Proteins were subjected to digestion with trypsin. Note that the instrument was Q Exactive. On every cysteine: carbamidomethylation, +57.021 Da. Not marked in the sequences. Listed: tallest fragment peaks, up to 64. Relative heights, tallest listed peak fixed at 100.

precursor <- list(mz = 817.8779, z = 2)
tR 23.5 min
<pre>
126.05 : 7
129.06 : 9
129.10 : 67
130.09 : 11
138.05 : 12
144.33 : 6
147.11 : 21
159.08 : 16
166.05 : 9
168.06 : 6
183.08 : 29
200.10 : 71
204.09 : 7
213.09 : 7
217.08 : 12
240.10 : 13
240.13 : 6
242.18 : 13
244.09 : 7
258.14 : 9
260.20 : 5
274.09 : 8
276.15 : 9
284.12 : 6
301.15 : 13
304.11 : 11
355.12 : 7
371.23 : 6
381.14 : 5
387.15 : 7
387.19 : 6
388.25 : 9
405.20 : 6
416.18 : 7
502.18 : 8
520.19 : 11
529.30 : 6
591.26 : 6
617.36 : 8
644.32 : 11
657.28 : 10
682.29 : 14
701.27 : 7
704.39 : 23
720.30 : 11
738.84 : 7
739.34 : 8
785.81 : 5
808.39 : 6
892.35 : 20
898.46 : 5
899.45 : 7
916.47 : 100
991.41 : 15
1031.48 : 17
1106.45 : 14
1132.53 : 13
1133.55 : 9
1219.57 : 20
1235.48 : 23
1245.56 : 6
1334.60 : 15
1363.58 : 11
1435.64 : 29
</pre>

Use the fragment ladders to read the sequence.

A neutral mass of 1633.741 Da follows from the precursor at m/z 817.8779 with charge 2+.

y-ion ladder, read starting at the C-terminus, from H2O plus a proton (19.018):
y1 147.11: +128.09 = K
y2 276.15: +129.04 = E
y3 405.20: +129.05 = E
y? 591.26: +186.06 = tentatively W, or A + D, or E + G, order unknown
y? 720.30: +129.04 = E
y? 892.35: +172.05 = tentatively D + G, order unknown
y? 991.41: +99.06 = V
y? 1106.45: +115.04 = D
y? 1235.48: +129.03 = E
y? 1363.58: +128.10 = K
End of the y ladder to MH+: 271.17 = an open gap

Starting from a proton (1.007), the b series reads from the N-terminus:
b2 159.08: +158.07 = tentatively A + S, or G + T, order unknown
b? 529.30: +370.22 = an open gap
b? 644.32: +115.02 = D

Across the two ladders, b 159.08 to the complement of y 1363.58: 113.10 = L/I

Together the steps give {158.07}LKEDV{172.05}E{186.06}EEK, with each open stretch written as its mass. L = Leu or Ile.

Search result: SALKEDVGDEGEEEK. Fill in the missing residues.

- SA: calculated 158.069, observed 158.07
- GD: calculated 172.048, observed 172.05
- GE: calculated 186.064, observed 186.06
The whole peptide comes to 1633.732 Da, against 1633.741 measured.

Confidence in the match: 90%
Assignments: 147.11 -> y1 | 276.15 -> y2 | 405.20 -> y3 | 591.26 -> y5 | 720.30 -> y6 | 892.35 -> y8 | 991.41 -> y9 | 1106.45 -> y10 | 1235.48 -> y11 | 1363.58 -> y12 | 682.29 -> y12^2 | 738.84 -> y13^2 | 159.08 -> b2 | 529.30 -> b5 | 644.32 -> b6 | 129.10 -> y1-H2O | 130.09 -> y1-NH3 | 258.14 -> y2-H2O | 387.19 -> y3-H2O | 371.23 -> internal LKE | 387.15 -> internal DVGD | 739.34 -> y13^2+i